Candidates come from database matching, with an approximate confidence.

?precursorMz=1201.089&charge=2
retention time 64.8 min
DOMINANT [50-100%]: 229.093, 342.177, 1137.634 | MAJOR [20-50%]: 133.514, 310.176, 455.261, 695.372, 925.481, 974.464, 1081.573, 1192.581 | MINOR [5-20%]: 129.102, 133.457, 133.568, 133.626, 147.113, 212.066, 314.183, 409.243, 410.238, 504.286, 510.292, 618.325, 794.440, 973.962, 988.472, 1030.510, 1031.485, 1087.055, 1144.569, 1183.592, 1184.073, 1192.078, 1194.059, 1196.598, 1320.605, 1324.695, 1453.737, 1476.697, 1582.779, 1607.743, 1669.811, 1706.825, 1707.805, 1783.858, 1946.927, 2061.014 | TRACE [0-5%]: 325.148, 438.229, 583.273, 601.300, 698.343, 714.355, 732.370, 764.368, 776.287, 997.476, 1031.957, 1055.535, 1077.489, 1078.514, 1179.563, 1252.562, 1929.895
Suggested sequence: NNLIYNSEEKDGVMVGQTVYK (confident)
Mods: none | Chemical formula: C104H165N27O36S | Calculated monoisotopic mass: 2400.1631 Da | Backbone bonds with an ion: 17 of 20 | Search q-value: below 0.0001 | Residues whose order the peaks leave open: G12-V13, G16-Q17
Peak identities: y(1)-H2O at 129.102, y(1) at 147.113, b(2)-NH3 at 212.066, b(2) at 229.093, y(2) at 310.176, a(3) at 314.183, b(3)-NH3 at 325.148, b(3) at 342.177, y(3) at 409.243, b(4) at 455.261, internal-NLIY at 504.286, y(4) at 510.292, b(5)-NH3 at 601.300, b(5) at 618.325, y(6) at 695.372, b(6)-H2O at 714.355, b(6) at 732.370, y(7) at 794.440, y(8) at 925.481, y(17)^2+ at 973.962, y(17)^2+ iso1 at 974.464, y(18)^2+ at 1030.510, b(9) at 1077.489, y(10) at 1081.573, y(19)^2+ at 1087.055, y(11)-NH3 at 1179.563, precursor-H2O^2+ at 1192.078, precursor-NH3^2+ at 1192.581, y(11) at 1196.598, b(11) at 1320.605, y(12) at 1324.695, y(13) at 1453.737, b(13) at 1476.697, y(14) at 1582.779, b(14) at 1607.743, y(15) at 1669.811, y(16) at 1783.858, y(17)-NH3 at 1929.895, y(17) at 1946.927

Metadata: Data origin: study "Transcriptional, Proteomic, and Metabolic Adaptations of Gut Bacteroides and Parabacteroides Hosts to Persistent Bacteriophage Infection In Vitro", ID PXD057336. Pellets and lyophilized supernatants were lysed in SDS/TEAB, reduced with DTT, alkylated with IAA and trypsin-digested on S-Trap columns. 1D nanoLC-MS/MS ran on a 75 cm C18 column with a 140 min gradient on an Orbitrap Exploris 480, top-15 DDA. Digested with trypsin. The peptide ions were fragmented by HCD; the mass spectrometer was Orbitrap Exploris 480.